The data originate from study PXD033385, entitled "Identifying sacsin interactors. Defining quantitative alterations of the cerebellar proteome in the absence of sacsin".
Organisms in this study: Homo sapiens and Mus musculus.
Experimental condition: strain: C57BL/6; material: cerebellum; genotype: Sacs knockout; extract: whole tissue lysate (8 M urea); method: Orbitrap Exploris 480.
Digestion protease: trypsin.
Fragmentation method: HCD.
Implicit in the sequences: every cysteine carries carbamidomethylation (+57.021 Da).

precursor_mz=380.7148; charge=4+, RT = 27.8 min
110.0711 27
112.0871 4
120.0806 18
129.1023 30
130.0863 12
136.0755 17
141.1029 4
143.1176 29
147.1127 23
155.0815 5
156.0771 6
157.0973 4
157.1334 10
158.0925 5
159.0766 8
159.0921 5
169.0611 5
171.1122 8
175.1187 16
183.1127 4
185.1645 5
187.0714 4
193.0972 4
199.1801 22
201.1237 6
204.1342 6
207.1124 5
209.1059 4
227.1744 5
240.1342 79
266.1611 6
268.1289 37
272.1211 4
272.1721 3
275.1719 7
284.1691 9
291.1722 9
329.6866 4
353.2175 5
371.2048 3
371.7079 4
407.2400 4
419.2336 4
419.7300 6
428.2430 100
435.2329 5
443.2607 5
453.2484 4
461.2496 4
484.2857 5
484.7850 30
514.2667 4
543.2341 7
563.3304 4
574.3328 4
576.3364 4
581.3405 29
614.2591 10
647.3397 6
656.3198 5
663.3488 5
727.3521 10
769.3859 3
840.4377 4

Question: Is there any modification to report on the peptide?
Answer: No, none to report.

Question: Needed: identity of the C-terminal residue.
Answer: Lysine (K)

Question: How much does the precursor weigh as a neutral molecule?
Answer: 1518.830 Da; that is (m/z − 1.00728) times 4.

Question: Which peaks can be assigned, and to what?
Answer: {"y1 +K": 147.1127, "y2 +H": 284.1691, "y4 +SL": 484.2857, "y5 +P": 581.3405, "y5++": 291.1722, "y11++": 647.3397, "b2 +LL": 227.1744, "b6": 769.3859, "b7 +A": 840.4377, "y1-H2O": 129.1023, "y1-NH3": 130.0863, "y2-H2O": 266.1611, "y5-H2O": 563.3304, "b4-NH3": 461.2496, "a2": 199.1801, "int PSLH": 435.2329, "imm. H": 110.0711, "imm. Y": 136.0755}

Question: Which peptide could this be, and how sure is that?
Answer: LLNHYQAVPSLHK 0.99

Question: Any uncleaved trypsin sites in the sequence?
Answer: No missed sites.

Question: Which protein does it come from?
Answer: Exostosin-like 2 (Extl2, Q9ES89, Mus musculus), residues 83 to 95.

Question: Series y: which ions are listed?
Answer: y1, y2, y4, y5 and y11.